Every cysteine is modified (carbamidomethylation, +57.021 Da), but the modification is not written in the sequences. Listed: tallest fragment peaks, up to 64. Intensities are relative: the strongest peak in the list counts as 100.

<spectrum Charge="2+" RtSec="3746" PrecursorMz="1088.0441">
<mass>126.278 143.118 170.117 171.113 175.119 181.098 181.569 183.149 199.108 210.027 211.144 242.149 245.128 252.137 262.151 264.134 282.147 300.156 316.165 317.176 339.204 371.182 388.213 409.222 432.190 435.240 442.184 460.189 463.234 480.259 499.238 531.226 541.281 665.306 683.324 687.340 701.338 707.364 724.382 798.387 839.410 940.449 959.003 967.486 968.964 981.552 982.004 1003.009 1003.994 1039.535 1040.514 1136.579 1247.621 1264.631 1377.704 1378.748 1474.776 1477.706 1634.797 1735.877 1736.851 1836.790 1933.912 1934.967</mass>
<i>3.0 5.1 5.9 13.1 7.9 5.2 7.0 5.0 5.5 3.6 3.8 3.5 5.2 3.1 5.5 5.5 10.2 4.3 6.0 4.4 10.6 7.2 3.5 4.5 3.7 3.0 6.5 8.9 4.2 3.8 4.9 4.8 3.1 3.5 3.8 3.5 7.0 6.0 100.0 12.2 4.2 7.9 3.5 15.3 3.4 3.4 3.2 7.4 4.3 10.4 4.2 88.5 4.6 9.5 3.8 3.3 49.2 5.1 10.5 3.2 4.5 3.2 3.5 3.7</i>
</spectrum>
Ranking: {"AVAPTTCPLQPVTDPFAFSR": "90%"}
Modifications: only the fixed ones
Chemical formula: C98H151N25O29S
Calculated monoisotopic mass: 2174.0830 Da
Intensity explained: 80%
Bond coverage: 17 of 19
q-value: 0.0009
Protein match: Protein transport protein Sec16A (SEC16A, O15027)
Species: Homo sapiens
Fragment assignments:
ion	m/z
y6	724.382
b11	1136.579
y13	1474.776
y17++	967.486
b2	171.113
b8	798.387
b4	339.204
y14	1634.797
b10	1039.535
internal-PTT-H2O	282.147
y11	1264.631
internal-PTTC	460.189
y8	940.449
y1	175.119
y18++	1003.009
b7	701.338
internal-PFA	316.165
y6-NH3	707.364
internal-PT	199.108
y2	262.151
internal-PT-H2O	181.098
y2-NH3	245.128
a2	143.118
internal-PL-CO	183.149
internal-CPLQ	499.238
y11-NH3	1247.621
y3	409.222
internal-PTT	300.156
y4-NH3	463.234
y7	839.410
internal-PL	211.144
y4	480.259
b7-H2O	683.324
y12	1377.704
b3	242.149
y17	1933.912
y15	1735.877

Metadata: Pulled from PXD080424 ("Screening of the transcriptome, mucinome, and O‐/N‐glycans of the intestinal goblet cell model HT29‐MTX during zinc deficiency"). The sample was prepared from Homo sapiens. Proteins were proteolysed with trypsin. Fragmentation was carried out by HCD, with Orbitrap Eclipse as the instrument.